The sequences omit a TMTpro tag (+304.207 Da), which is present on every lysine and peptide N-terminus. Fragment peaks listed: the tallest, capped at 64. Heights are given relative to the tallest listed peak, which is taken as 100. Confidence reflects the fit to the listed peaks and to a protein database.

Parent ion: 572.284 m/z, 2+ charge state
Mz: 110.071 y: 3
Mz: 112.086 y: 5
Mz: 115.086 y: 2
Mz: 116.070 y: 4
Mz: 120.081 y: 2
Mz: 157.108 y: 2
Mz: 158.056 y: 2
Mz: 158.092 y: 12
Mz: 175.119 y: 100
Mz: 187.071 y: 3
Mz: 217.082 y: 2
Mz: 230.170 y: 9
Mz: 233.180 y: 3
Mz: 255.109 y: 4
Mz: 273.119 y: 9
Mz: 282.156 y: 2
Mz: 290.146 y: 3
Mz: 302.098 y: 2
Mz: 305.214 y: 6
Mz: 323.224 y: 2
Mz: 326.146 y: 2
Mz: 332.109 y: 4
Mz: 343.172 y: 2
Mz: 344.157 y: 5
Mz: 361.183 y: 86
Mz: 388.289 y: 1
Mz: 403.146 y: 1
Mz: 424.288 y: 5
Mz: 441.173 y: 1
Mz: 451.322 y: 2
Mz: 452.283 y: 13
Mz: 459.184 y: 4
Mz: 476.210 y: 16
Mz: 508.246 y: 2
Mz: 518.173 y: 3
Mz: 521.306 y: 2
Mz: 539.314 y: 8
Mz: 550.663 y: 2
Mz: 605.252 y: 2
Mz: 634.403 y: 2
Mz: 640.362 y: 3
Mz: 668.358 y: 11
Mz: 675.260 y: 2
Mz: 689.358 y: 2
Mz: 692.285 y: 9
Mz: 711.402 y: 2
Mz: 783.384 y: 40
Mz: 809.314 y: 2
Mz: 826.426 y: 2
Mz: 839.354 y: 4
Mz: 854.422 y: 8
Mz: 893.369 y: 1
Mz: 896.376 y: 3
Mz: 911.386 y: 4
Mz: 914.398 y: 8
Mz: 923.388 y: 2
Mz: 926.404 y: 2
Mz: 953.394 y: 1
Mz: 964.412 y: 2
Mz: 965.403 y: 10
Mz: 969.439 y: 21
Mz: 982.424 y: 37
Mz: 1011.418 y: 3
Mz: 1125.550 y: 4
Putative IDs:
#1 FSEDADR (prob. 99%)
Mods: only the fixed ones
Elemental formula: C42[13C]7H75N11[15N]2O18
Theoretical neutral mass: 1142.5529 Da
Explained peaks:
ion	m/z
y1	175.12
y2	290.15
y3	361.18
y4	476.21
y5	605.25
y6	692.29
b1	452.28
b2	539.31
b3	668.36
b4	783.38
b5	854.42
y1-18	157.11
y1-17	158.09
y2-17	273.12
y3-18	343.17
y3-17	344.16
y4-17	459.18
y6-17	675.26
b2-18	521.31
a1	424.29
a3	640.36
a5	826.43
DA internal	187.07
SE internal	217.08
DAD internal	302.10
SED internal	332.11
SEDA internal	403.15
immonium R-17	112.09
immonium F	120.08
tag ion	305.21

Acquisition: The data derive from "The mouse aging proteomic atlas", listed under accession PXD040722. Taxon: Mus musculus. Conditions of this sample: strain: C57BL/6J; genotype: wild type; mixed in run: ages 6, 15, 24 and 30 months. The protein sample was treated with trypsin for digestion. Acquisition was done on Orbitrap Fusion Lumos.